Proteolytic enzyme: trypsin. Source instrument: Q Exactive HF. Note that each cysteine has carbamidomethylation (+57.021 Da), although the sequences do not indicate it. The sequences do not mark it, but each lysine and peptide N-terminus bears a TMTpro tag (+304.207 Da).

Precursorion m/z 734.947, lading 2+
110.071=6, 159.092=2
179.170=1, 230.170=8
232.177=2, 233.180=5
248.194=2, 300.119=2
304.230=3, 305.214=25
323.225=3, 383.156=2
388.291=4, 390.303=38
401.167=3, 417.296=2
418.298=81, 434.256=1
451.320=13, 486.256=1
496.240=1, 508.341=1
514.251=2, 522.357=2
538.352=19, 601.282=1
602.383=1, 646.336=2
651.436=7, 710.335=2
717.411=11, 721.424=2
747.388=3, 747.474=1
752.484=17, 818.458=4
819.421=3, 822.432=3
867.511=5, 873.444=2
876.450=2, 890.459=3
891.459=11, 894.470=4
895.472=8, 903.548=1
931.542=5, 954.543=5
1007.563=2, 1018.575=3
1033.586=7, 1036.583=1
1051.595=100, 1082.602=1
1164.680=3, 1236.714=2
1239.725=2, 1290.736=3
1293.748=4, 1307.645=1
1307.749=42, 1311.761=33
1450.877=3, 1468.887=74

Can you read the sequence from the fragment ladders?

From precursor m/z 734.947 and charge 2+, the neutral mass comes to 1467.879 Da.

From a start of water plus a proton (19.018), the y ions read from the C-terminal end:
y1 451.320: +432.302 = K(+304.21)
y2 538.352: +87.032 = S
y3 651.436: +113.084 = L/I
y4 752.484: +101.048 = T
y5 867.511: +115.027 = D
y6 954.543: +87.032 = S
y7 1051.595: +97.052 = P
Subtracting the last y ion from MH+: 417.29 = L/I with the terminal +304.21

b ions in order from the N-terminus, measured from a proton (1.007):
b1 418.298: +417.291 = L/I with the terminal +304.21
b3 602.383: +184.085 = a gap, perhaps P + S
b4 717.411: +115.028 = D
b5 818.458: +101.047 = T
b6 931.542: +113.084 = L/I
b7 1018.575: +87.033 = S
How far from the last b ion to MH+ minus water? 432.30 = K(+304.21)

The peptide matched here is IPSDTLSK; its mass is calculated as 1467.879 Da. Note that the steps do not separate L from I.

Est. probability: 99%
Peak assignments:
| m/z | ion |
|---|---|
| 451.320 | y1+ |
| 538.352 | y2+ |
| 651.436 | y3+ |
| 752.484 | y4+ |
| 867.511 | y5+ |
| 434.256 | y5++ |
| 954.543 | y6+ |
| 1051.595 | y7+ |
| 418.298 | b1+ |
| 602.383 | b3+ |
| 717.411 | b4+ |
| 818.458 | b5+ |
| 931.542 | b6+ |
| 1018.575 | b7+ |
| 1033.586 | y7-H2O+ |
| 390.303 | a1+ |
| 903.548 | a6+ |
| 1468.887 | prec+ |
| 300.119 | PSD internal |
| 401.167 | PSDT internal |
| 514.251 | PSDTL internal |
| 601.282 | PSDTLS internal |
| 305.214 | tag ion |